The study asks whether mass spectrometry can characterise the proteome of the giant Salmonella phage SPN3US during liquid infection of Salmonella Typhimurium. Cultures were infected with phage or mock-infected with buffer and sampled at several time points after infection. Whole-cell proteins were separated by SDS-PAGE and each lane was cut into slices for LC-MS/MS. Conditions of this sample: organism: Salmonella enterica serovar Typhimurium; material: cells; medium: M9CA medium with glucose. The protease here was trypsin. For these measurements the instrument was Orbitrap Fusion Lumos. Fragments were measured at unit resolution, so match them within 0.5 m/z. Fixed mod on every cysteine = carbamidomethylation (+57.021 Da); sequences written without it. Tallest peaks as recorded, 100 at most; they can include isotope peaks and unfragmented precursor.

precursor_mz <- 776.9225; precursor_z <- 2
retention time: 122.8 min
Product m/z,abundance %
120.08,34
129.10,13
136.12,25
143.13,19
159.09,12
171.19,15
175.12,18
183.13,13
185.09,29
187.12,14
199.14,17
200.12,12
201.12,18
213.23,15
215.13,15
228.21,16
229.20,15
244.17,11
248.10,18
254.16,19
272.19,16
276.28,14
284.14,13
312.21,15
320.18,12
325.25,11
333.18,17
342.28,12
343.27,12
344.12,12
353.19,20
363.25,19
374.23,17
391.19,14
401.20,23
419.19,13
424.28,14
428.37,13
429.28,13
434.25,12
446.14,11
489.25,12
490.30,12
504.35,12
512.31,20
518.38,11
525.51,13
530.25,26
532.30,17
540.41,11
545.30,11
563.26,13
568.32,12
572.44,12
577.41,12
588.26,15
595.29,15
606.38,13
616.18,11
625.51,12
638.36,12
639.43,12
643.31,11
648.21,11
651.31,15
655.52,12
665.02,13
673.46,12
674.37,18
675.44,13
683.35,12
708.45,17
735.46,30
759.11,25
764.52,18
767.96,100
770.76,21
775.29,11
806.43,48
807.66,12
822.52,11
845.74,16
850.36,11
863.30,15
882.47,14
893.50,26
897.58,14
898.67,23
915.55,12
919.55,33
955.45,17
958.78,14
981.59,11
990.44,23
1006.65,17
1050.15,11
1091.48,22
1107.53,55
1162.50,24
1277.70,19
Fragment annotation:
120.08  immonium F
175.12  y1
248.10  a2
276.28  b2
333.18  b3
428.37  b4-H2O
429.28  b4-NH3
446.14  b4
530.25  b5-NH3
532.30  y4-H2O
643.31  b6-NH3
651.31  y5
764.52  y6
767.96  p-H2O^2
893.50  y7
1006.65  y8
1107.53  y9
1277.70  y11
Sequence: QFGITLELTEVFR (confidence 0.99)
Modifications: none | Formula: C72H113N17O21 | Monoisotopic mass: 1551.8297 Da | Bond coverage: 8 of 12 | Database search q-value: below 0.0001 | Observed mass: 1551.830 Da